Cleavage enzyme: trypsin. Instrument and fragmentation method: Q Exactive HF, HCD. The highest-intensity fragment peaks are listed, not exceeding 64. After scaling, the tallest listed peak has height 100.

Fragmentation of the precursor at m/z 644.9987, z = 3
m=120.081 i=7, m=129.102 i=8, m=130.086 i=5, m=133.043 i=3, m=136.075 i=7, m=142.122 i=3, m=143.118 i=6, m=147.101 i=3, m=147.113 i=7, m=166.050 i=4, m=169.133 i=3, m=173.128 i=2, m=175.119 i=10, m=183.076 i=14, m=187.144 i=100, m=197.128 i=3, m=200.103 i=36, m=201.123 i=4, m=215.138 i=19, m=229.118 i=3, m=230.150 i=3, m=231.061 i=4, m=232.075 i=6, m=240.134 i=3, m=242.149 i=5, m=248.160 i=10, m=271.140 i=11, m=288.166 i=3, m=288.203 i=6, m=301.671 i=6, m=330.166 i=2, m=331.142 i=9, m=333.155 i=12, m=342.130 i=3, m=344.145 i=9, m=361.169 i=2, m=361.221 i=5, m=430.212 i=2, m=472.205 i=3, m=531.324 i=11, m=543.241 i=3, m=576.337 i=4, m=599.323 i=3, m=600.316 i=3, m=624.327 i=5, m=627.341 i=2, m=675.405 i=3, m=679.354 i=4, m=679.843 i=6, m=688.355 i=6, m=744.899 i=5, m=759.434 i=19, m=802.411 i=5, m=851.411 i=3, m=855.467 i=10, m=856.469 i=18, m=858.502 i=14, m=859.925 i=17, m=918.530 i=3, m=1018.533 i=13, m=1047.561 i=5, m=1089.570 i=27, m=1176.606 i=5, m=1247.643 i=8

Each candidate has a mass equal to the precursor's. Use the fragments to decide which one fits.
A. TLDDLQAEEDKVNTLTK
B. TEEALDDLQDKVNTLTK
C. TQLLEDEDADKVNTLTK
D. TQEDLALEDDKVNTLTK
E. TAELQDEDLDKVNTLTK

A = TLDDLQAEEDKVNTLTK. Matches (b and y ions) = 15 for A, 5 for B, 5 for C, 5 for D and 5 for E.

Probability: 99%
Peak labels: y1-18 (129.102), y1-17 (130.086), y1 (147.113), a2 (187.144), b2-18 (197.128), int(QA) (200.103), int(LD-28) (201.123), b2 (215.138), int(LD) (229.118), y2-18 (230.150), int(DD) (231.061), int(LQ) (242.149), y2 (248.160), b3 (330.166), int(LDD) (344.145), int(DDLQ) (472.205), y5 (576.337), y11^2 (624.327), y6 (675.405), y12-18^2 (679.354), y12-17^2 (679.843), y12^2 (688.355), y13^2 (744.899), y14^2 (802.411), y15-17^2 (851.411), y15^2 (859.925), y8 (918.530), y9 (1047.561), y10 (1176.606), y11 (1247.643)